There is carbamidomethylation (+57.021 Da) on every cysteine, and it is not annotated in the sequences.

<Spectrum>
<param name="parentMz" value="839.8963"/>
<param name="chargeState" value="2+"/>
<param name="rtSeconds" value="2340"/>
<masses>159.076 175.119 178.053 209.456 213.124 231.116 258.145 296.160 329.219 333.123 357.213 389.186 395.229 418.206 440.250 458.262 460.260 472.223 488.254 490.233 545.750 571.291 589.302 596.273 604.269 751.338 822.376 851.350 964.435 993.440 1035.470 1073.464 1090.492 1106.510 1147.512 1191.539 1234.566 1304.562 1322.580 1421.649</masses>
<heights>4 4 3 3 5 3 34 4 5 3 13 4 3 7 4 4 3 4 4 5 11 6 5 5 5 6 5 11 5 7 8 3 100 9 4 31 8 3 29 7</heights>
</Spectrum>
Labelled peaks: y1 +R (175.119), y4 +GGE (418.206), y6 +GE (604.269), y7 +F (751.338), y8 +A (822.376), y10 +GN (993.440), y11 +P (1090.492), y11++ (545.750), y12 +T (1191.539), y12++ (596.273), y13 +M (1322.580), y14 +V (1421.649), b2 +TG (159.076), b3 +V (258.145), b4 +V (357.213), b5 +M (488.254), b6 +T (589.302), y11-NH3 (1073.464), y13-H2O (1304.562), b6-H2O (571.291), a4 (329.219), a5 (460.260), int VM (231.116)
Proposed sequence: TGVVMTPGNAFGEGGER [near certain]
Modified residues: none | Elemental formula: C70H111N21O25S | Monoisotopic mass: 1677.7781 Da | Error: -0.0 ppm | Explained intensity: 78% | Bond coverage: 11 of 16 | Source protein: Aspartate aminotransferase (aspC, Q55679) | Position in protein: 350-366 | Precursor neutral mass: 1677.778 Da | Order not shown by the fragments: T1-G2, G8-N9, G12-E13, G14-E16

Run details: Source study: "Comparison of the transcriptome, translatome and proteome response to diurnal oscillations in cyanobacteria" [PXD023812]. The specimen is from Synechocystis sp. PCC 6803 substr. GT-I. The proteins underwent trypsin digestion. Peptides were fragmented with HCD and the spectra were recorded on Q Exactive HF.